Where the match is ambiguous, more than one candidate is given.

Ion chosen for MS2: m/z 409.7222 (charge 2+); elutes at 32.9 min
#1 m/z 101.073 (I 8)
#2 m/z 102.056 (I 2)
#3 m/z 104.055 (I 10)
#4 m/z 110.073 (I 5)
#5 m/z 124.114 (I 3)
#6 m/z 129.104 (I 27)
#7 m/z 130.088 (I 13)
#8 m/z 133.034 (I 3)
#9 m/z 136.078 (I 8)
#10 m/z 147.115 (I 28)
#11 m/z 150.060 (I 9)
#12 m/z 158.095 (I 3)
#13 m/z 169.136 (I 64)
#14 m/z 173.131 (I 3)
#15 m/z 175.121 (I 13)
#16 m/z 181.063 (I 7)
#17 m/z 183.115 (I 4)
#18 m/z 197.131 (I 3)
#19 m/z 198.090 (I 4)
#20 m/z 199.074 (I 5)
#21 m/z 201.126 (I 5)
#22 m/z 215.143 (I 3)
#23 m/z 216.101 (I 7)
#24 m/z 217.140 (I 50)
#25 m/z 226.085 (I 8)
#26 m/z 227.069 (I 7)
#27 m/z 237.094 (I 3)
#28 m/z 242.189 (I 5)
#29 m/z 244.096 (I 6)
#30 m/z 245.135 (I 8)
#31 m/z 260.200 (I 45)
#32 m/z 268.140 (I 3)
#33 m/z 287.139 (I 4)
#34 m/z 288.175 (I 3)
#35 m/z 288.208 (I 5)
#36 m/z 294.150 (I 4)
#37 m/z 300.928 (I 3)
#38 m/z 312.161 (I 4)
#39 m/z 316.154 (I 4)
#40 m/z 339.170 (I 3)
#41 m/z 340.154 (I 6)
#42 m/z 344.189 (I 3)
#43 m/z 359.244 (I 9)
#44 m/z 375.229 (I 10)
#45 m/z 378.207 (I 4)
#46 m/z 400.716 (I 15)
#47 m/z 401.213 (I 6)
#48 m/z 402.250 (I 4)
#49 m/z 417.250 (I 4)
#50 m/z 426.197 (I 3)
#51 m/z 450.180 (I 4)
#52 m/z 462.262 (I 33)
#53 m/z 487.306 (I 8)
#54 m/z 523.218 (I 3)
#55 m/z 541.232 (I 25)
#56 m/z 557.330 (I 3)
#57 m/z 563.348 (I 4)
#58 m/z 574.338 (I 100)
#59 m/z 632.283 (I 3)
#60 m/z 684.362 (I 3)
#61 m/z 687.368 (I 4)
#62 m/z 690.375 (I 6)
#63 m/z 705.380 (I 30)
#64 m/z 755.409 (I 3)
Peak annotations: 101.07: a1+ | 129.10: y1-H2O+ | 130.09: y1-NH3+ | 147.12: y1+ | 216.10: a2+ | 226.09: b2-H2O+ | 227.07: b2-NH3+ | 242.19: y2-H2O+ | 244.10: b2+ | 260.20: y2+ | 288.18: y5++ | 316.15: int. DLS | 339.17: b3-H2O+ | 340.15: b3-NH3+ | 375.23: y3+ | 400.72: p-H2O++ | 462.26: y4+ | 541.23: b5-H2O+ | 690.38: y6+
Candidate: QDLSDLK (99%)
PTMs: none

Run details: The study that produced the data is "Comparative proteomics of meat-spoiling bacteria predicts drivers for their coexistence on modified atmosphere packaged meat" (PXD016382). Experimental condition: material: bacterial cells; medium: meat simulation medium; time: exponential growth phase. Protease used: trypsin. Spectra were acquired by HCD fragmentation; the instrument was Q Exactive HF-X.